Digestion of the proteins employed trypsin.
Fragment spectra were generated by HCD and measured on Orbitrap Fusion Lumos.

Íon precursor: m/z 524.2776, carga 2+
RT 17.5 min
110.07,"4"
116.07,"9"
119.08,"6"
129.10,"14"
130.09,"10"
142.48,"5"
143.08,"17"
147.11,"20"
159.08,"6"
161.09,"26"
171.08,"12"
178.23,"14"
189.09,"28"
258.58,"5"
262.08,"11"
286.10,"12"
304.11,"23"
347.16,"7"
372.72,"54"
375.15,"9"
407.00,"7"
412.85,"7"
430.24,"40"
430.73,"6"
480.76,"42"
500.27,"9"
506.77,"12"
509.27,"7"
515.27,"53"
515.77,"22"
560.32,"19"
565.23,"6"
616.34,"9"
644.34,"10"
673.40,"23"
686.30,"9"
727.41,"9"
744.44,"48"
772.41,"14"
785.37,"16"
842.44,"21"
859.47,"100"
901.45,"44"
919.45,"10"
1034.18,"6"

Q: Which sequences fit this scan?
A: STDALRQEK
How sure: 99%

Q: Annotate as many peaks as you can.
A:
- 147.11: y1+
- 560.32: y4+
- 673.40: y5+
- 744.44: y6+
- 372.72: y6++
- 859.47: y7+
- 430.24: y7++
- 480.76: y8++
- 189.09: b2+
- 304.11: b3+
- 375.15: b4+
- 644.34: b6+
- 772.41: b7+
- 901.45: b8+
- 129.10: y1-H2O+
- 130.09: y1-NH3+
- 727.41: y6-NH3+
- 842.44: y7-NH3+
- 171.08: b2-H2O+
- 286.10: b3-H2O+
- 161.09: a2+
- 347.16: a4+
- 616.34: a6+
- 515.27: precursor-H2O++
- 515.77: precursor-NH3++